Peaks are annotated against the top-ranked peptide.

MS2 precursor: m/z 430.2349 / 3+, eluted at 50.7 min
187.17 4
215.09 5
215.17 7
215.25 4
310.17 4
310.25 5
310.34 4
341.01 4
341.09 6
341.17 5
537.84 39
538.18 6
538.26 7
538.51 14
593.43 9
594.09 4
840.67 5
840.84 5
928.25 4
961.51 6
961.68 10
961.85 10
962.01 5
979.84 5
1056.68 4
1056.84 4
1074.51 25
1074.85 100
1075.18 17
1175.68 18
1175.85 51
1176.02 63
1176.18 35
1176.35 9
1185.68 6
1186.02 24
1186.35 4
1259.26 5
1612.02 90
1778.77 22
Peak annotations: [(310.17, "y2"), (538.26, "y4"), (961.68, "y8"), (1074.85, "y9"), (537.84, "y9++"), (1176.02, "y10"), (215.17, "b2"), (1056.68, "y9-H2O"), (187.17, "a2")]
Peptide candidates:
1. ITINTAHVEYK (more likely than not)
Precursor neutral mass: 1287.683 Da

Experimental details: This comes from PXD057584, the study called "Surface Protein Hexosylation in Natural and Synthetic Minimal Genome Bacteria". The study's record names Mycoplasmoides genitalium G37 and Mycoplasma mycoides subsp. capri str. GM12. Sample details: strain: JCVI-Syn3A; material: membrane-enriched cell fraction; genotype: synthetic minimal genome; medium: SP4 medium with 3 mg/mL maltose; time: stationary phase; extract: trypsin/Lys-C digest, C18 cleanup. Digestion protease: trypsin. Spectra were acquired on LTQ Orbitrap Velos Pro. MS2 resolution: low (0.5 m/z tolerance).